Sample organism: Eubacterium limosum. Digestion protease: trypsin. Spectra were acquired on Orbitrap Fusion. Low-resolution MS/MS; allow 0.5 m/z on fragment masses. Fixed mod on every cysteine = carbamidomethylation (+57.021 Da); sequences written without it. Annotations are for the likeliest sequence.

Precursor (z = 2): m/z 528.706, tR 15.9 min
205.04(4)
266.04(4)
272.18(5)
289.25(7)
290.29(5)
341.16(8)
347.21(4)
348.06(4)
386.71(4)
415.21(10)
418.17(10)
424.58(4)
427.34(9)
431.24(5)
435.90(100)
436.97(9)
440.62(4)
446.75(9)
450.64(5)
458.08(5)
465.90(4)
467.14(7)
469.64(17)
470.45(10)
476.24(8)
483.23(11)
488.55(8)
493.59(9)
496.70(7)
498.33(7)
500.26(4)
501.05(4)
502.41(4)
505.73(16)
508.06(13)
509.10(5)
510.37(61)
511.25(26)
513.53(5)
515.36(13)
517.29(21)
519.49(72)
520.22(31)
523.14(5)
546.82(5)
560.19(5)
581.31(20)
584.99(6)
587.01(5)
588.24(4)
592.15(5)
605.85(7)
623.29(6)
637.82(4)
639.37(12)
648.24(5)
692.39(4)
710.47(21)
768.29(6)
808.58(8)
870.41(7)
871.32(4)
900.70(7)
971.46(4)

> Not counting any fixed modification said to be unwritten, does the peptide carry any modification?
No, there is none to report.

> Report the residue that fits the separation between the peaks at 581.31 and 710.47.
Difference 129.16, in line with glutamate (E) (residue mass 129.04).

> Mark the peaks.
289.25 y2 +NR
418.17 y3 +E
581.31 y4 +Y
710.47 y5 +E
870.41 y6 +C
435.90 y6++
347.21 b3 +GEC
476.24 b4 +E
639.37 b5 +Y
768.29 b6 +E
272.18 y2-NH3
692.39 y5-H2O
519.49 p-H2O++
871.32 y6 13C

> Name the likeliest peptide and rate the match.
- GECEYENR [secure, 99%]

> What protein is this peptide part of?
Transglutaminase-like domain-containing protein (B2M23_13865, A0AAC9W3Y8), residues 427 to 434 (not unique: other genes encoding it, 2).

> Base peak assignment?
The annotation at m/z 435.90 is y6++, which stands for the last 6 residues (CEYENR), charge 2+.

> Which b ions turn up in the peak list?
b3, b4, b5 and b6.